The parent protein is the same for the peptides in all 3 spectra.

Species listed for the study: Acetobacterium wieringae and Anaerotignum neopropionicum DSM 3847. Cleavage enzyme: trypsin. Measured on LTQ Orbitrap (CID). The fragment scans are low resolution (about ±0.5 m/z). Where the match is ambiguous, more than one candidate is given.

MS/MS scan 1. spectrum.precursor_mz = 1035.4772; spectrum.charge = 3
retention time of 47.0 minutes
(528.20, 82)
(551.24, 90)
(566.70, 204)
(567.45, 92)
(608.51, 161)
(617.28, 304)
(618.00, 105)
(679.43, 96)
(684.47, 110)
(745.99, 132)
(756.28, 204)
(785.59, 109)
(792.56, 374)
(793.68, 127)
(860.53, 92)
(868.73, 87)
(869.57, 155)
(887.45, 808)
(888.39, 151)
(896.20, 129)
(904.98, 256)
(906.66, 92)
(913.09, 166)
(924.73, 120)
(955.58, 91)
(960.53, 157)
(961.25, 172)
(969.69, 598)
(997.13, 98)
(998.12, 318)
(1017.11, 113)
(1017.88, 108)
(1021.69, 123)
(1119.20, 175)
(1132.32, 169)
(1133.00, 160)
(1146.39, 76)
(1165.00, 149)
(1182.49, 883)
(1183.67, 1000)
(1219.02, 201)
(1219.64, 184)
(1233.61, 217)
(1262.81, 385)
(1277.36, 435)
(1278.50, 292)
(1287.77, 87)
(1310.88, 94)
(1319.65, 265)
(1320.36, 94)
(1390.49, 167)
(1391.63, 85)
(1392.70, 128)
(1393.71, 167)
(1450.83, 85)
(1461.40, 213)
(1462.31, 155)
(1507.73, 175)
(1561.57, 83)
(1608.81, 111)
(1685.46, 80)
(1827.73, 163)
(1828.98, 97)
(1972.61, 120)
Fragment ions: 528.20 (y4); 684.47 (y6); 785.59 (y7); 1132.32 (y10); 566.70 (y10 2+); 1233.61 (y11); 745.99 (y14 2+); 924.73 (y17 2+); 998.12 (y18 2+); 1119.20 (y20 2+); 1183.67 (y21 2+); 1219.02 (y22 2+); 1262.81 (y23 2+); 1319.65 (y24 2+); 1450.83 (y26 2+)
Best candidate: GFDFNSAEEIM(ox)DEIASVTPSYTGVSHER, probability 90%

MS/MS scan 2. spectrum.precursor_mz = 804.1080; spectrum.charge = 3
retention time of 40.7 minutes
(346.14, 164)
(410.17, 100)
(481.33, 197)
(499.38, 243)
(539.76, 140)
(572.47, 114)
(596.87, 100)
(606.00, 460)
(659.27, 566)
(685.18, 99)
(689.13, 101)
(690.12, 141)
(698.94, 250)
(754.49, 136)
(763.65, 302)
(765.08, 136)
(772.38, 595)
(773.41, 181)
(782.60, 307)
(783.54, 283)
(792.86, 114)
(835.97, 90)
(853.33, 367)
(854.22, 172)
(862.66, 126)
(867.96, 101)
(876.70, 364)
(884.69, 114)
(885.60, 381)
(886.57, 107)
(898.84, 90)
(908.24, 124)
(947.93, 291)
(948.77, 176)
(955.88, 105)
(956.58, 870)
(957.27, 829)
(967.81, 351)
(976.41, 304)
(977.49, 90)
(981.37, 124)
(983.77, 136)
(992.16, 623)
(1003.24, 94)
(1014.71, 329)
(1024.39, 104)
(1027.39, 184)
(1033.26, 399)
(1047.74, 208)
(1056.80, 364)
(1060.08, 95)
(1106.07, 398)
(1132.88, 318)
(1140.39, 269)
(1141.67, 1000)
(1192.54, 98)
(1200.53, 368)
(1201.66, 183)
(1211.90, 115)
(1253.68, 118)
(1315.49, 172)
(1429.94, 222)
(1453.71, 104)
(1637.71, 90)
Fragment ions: 346.14 (y3); 572.47 (y5); 659.27 (y6); 772.38 (y7); 885.60 (y8); 1014.71 (y9); 1200.53 (y10); 1315.49 (y11); 1429.94 (y12); 908.24 (y16 2+); 956.58 (y17 2+); 992.16 (y18 2+); 1056.80 (y19 2+); 1106.07 (y20 2+); 1141.67 (y21 2+); 499.38 (b5); 782.60 (b8); 853.33 (b9); 981.37 (b10); 606.00 (b12 2+); 698.94 (b13 2+); 763.65 (b14 2+); 876.70 (b16 2+); 976.41 (b18 2+); 1033.26 (b19 2+); 689.13 (b19 3+); 1132.88 (b21 2+); 1047.74 (y19-H2O 2+); 410.17 (b4-H2O); 481.33 (b5-H2O); 1192.54 (b12-H2O); 596.87 (b12-H2O 2+); 773.41 (y7 M+1); 854.22 (b9 M+1); 886.57 (y8 M+1); 1201.66 (y10 M+1)
Best candidate: KAVEAPGEAKNDWEIISLIAQK, probability 99%

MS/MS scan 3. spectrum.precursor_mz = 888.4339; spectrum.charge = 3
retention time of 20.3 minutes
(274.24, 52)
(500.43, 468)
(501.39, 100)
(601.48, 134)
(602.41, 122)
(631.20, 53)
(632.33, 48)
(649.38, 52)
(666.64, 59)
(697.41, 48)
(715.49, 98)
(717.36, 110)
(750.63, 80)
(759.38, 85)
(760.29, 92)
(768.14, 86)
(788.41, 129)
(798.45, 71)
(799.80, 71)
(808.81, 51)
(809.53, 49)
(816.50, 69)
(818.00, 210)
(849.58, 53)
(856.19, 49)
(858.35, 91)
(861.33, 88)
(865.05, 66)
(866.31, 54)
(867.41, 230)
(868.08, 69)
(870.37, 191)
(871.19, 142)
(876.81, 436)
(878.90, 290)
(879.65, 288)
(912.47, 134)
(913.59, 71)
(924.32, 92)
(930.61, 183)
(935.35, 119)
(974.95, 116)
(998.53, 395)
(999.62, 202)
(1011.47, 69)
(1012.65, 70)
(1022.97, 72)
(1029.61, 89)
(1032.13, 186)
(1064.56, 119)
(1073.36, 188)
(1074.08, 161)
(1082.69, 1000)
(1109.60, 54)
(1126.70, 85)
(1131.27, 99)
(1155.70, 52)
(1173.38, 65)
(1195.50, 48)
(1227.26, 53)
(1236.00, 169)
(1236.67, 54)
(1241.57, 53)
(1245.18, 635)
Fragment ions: 274.24 (y2); 601.48 (y5); 715.49 (y6); 930.61 (y8); 1029.61 (y9); 865.05 (y16 2+); 666.64 (b12 2+); 818.00 (b15 2+); 867.41 (b16 2+); 974.95 (b18 2+); 1032.13 (b19 2+); 1131.27 (b21 2+); 1245.18 (b23 2+); 697.41 (y6-H2O); 798.45 (y7-H2O); 1012.65 (y9-NH3); 856.19 (y16-H2O 2+); 500.43 (y4 or b4); 1082.69 (y20 2+ or b20 2+)
Best candidate: RLETSC(cam)STPVAEGM(ox)VVNTNTPEVR, probability 99%

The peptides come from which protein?
Formate dehydrogenase subunit alpha (fdhF, A0A1F2PKE7, Acetobacterium wieringae).

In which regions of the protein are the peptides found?
RLETSCSTPVAEGMVVNTNTPEVR (57-80), KAVEAPGEAKNDWEIISLIAQK (675-696), GFDFNSAEEIMDEIASVTPSYTGVSHER (701-728).

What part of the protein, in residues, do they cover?
Coverage: 74 of 891 residues, 8%.